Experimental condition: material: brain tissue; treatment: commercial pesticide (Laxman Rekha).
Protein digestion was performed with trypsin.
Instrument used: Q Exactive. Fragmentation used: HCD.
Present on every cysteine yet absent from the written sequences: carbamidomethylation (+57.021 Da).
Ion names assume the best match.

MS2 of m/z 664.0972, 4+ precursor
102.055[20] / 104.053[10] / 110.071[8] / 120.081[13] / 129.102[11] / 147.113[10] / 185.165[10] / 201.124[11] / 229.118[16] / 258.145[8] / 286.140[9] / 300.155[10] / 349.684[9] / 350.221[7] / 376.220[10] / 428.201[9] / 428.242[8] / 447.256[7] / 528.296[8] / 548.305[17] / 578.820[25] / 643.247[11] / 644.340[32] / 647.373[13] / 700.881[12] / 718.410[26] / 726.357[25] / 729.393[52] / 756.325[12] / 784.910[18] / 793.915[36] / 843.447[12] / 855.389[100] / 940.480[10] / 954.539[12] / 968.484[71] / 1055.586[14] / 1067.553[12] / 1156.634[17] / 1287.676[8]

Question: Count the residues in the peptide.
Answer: Length: 24 residues.

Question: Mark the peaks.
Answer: 968.484 b8, 729.393 y14++, 793.915 y15++, 644.340 y12++, 718.410 y7, 578.820 y11++, 726.357 b6, 102.055 imm E, 784.910 y15-H2O++, 1156.634 y11, 548.305 y5, 229.118 VE internal, 1055.586 y10, 120.081 imm F, 647.373 y6, 954.539 y9, 843.447 y16++, 700.881 y13++, 1067.553 b9, 201.124 TV internal, 129.102 y1-H2O, 185.165 a2, 376.220 y3, 104.053 imm M, 300.155 EGL internal, 147.113 y1, 286.140 VEG internal, 428.201 b7++, 110.071 imm H, 528.296 y10++, 258.145 y2-NH3, 428.242 y8++, 1287.676 y12, 447.256 y4, 350.221 b3

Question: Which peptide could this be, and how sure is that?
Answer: VIHDNFEIVEGLMTTVHAVTATQK [99%]

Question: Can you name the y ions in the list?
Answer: y1, y3, y4, y5, y6, y7, y8, y9, y10, y11, y12, y13, y14, y15 and y16.

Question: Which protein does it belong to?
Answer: Glyceraldehyde-3-phosphate dehydrogenase (A0A2P0XIG5), residues 160 to 183; it is shared, with other genes numbering 3.

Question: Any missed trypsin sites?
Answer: It has none.

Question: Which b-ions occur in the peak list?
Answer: b3, b6, b7, b8 and b9.